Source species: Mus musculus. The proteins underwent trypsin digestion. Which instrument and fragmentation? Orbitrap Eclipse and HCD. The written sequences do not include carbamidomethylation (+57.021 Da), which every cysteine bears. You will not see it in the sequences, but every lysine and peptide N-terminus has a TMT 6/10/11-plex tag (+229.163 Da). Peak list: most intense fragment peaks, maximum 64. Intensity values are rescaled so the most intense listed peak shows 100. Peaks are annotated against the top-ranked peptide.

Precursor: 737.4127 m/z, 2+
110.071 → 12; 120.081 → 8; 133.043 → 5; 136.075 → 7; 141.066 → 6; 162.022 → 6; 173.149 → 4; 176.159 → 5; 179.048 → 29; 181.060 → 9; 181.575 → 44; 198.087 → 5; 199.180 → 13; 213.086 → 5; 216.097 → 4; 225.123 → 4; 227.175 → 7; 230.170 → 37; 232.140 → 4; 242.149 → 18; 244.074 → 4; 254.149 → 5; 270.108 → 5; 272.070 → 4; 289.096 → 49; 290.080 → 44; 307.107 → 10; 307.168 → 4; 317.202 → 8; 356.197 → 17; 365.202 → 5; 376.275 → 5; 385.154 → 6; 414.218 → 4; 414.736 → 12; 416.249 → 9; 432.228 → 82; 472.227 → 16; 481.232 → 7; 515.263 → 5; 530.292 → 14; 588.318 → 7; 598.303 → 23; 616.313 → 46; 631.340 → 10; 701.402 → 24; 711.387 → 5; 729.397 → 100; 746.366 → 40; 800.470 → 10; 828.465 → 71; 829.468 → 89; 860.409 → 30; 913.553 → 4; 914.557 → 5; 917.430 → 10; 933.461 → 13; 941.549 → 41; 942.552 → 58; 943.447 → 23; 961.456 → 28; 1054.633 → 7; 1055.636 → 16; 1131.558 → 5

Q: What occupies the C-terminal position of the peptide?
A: C, cysteine.

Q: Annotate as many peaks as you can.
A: 729.40 (b5), 432.23 (b2), 828.47 (b6), 289.10 (y2-H2O), 616.31 (b4), 290.08 (y2-NH3), 941.55 (b7), 230.17 (intact tag), 179.05 (y1), 701.40 (a5), 598.30 (b4-H2O), 800.47 (a6), 307.11 (y2), 317.20 (b1), 1054.63 (b8), 588.32 (a4), 711.39 (b5-H2O), 515.26 (y4-H2O), 133.04 (imm. C(cam)), 414.22 (b2-H2O), 913.55 (a7)

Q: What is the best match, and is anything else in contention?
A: SDPSIVLLLQC
Match probability: 0.99
Alternatives: n/a

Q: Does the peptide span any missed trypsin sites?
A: The peptide contains none.

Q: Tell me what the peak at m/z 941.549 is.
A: The ion b7 gives the peak at m/z 941.549; it corresponds to the first 7 residues (SDPSIVL), charge 1+.